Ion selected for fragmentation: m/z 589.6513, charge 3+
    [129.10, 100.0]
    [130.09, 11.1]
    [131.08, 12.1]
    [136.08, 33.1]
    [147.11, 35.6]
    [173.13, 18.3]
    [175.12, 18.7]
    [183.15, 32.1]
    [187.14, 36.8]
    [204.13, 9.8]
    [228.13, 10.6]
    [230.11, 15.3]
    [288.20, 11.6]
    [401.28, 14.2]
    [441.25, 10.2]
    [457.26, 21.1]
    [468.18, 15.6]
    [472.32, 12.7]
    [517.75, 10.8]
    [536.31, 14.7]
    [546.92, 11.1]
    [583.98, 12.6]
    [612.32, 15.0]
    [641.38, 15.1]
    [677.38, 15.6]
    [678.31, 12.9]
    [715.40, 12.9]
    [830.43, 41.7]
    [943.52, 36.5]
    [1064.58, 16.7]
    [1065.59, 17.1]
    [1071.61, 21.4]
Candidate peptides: {"QENNPIKIDNEALLR": "very strong"}
Theoretical neutral mass: 1765.9323 Da
Precursor error: -0.1 ppm
Share of listed intensity explained: 38%
Backbone bonds with an ion: 9 of 14
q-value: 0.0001
Protein: COPII coat assembly protein SEC16 (SEC16, P48415)
Position in protein: 976-990
Species: Saccharomyces cerevisiae
Measured neutral mass: 1765.932 Da
Matched peaks:
y1 175.12
a2 230.11
y2 288.20
y3 401.28
b4-H2O 468.18
y4 472.32
y9++ 536.31
prec-NH3+++ 583.98
y11++ 641.38
b6-H2O 678.31
y6 715.40
y7 830.43
y8 943.52
y9 1071.61

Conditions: Material from Saccharomyces cerevisiae was analysed. Sample conditions: strain: BY4741; material: cells; genotype: NAT3-protein A tagged; treatment: bait Nat3p (NatB); extract: IgG affinity purification of translating ribosomes (sel-TRAP). The protease here was trypsin. The instrument was Q Exactive, and the fragmentation method was HCD.